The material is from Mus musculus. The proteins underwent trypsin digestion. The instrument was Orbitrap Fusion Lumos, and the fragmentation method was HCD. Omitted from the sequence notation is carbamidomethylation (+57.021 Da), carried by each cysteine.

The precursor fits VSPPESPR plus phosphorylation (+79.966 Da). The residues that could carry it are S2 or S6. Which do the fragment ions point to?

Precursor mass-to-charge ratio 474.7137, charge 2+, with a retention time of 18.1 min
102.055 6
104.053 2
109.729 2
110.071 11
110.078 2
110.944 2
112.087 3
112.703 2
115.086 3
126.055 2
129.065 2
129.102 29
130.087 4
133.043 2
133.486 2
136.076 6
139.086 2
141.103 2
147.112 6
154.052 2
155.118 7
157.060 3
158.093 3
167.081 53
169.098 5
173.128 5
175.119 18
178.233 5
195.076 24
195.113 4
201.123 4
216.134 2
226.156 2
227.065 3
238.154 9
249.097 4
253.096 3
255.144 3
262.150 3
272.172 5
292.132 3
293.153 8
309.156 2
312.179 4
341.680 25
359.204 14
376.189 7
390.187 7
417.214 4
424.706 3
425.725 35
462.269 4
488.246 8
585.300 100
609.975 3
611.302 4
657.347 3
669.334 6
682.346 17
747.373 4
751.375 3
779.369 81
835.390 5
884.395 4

The site turns out to be S2: VS(+79.97)PPESPR. Fits S2, not S6: y6^2 at 341.680, y5 at 585.300 and y6 at 682.346.

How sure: 0.99
Labelled peaks:
y5	585.300
precursor-H3PO4^2	425.725
y6^2	341.680
y1	175.119
y6	682.346
y3	359.204
y4	488.246
y5^2	293.153
y7-H3PO4^2	376.189
immonium E	102.055
y2	272.172
b2-H3PO4	169.098
int. PP	195.113
y7-H3PO4	751.375
y1-NH3	158.093
immonium R-NH3	112.087
y2-NH3	255.144